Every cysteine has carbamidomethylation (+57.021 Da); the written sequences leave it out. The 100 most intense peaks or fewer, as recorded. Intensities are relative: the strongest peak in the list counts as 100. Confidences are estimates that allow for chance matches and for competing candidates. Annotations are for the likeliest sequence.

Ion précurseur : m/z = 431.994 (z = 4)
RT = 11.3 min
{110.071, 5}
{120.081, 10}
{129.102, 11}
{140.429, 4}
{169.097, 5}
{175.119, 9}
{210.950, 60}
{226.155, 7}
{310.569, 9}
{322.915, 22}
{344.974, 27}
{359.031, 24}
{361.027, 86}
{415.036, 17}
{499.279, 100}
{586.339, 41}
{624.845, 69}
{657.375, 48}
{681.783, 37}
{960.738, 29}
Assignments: y1+ +R 175.119, y10++ 499.279, b6+ 586.339, b7+ +A 657.375, imm F 120.081
Match: FAKPAAAAPSRPAATAAR [tentative, 60%]
Neutral mass: 1723.947 Da

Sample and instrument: The sample under study is from Chlamydomonas reinhardtii. Protein digestion was performed with trypsin. Instrument = Q Exactive HF.